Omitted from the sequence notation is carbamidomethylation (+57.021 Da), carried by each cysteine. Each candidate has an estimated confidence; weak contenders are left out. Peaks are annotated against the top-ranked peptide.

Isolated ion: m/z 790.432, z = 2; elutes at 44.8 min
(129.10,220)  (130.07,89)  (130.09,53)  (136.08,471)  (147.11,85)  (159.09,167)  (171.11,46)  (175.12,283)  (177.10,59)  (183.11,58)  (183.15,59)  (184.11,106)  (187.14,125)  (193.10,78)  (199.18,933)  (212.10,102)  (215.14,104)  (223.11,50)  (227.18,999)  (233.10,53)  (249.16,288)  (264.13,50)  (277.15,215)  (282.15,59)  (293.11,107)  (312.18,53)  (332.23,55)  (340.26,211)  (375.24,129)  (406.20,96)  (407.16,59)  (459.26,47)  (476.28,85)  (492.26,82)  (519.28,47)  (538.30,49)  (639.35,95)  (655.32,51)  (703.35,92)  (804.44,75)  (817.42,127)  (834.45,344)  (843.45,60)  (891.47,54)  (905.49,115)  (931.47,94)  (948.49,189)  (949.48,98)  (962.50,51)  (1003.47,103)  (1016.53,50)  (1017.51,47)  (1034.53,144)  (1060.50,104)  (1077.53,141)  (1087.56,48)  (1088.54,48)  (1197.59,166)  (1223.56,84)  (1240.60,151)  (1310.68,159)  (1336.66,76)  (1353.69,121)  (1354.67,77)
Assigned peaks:
- y1 +K, 147.11
- y3 +GK[+43.0058], 375.24
- y4 +T, 476.28
- y7 +PNF, 834.45
- y8 +N, 948.49
- y9 +E, 1077.53
- y10 +Y, 1240.60
- y11 +L, 1353.69
- b2 +II, 227.18
- b3 +L, 340.26
- y1-H2O, 129.10
- y1-NH3, 130.09
- y4-NH3, 459.26
- y7-NH3, 817.42
- y8-NH3, 931.47
- y9-NH3, 1060.50
- y11-NH3, 1336.66
- b9-NH3, 1087.56
- a2, 199.18
- internal NP-CO, 184.11
- internal NP, 212.10
- internal LY-CO, 249.16
- internal LY, 277.15
- internal YE, 293.11
- internal LYE, 406.20
- internal YEN, 407.16
- internal ILYE, 519.28
- imm(Y), 136.08
Peptide: IILYENPNFTGK[+43.0058]K (90%)
Elemental formula: C73H114N18O21
Theoretical neutral mass: 1578.8406 Da
Matched intensity: 65%
Cleavages seen: 8 of 12
Source protein: Beta-crystallin B2 (CRYBB2, P43320)
Observed mass: 1578.849 Da

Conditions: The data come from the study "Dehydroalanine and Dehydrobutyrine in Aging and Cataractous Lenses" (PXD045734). The sample comes from Homo sapiens. Experimental condition: material: lens fiber cells; extract: urea-soluble fraction; lens region: inner nucleus. Proteolytic enzyme: trypsin. Which instrument and fragmentation? Q Exactive and HCD.